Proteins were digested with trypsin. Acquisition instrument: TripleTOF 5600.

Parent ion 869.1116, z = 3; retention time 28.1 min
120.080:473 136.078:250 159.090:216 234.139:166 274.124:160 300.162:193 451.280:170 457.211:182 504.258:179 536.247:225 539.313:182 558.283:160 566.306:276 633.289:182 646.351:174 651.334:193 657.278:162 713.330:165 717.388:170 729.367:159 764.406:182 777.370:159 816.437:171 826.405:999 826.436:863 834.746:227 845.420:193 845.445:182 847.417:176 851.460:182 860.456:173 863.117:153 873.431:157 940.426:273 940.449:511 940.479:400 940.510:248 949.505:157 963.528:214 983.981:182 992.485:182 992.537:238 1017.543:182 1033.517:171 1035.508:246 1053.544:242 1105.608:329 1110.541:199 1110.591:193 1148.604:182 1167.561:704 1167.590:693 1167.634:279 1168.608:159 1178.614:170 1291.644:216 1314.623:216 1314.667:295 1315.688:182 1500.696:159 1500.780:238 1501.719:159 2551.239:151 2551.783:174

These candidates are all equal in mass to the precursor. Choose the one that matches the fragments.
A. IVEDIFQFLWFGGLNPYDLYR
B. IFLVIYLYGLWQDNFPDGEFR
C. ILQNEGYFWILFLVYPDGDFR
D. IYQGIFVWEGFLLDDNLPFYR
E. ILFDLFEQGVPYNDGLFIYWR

A, peptide IVEDIFQFLWFGGLNPYDLYR.

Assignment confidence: confident, 99%
Identified fragments: 120.080 imm. F, 136.078 imm. Y, 159.090 imm. W, 566.306 y4, 717.388 b6, 729.367 y5, 826.405 y6, 845.445 b7, 863.117 p-H2O+++, 940.449 y7, 1035.508 y8-H2O, 1053.544 y8, 1105.608 b9, 1110.541 y9, 1167.590 y10, 1314.667 y11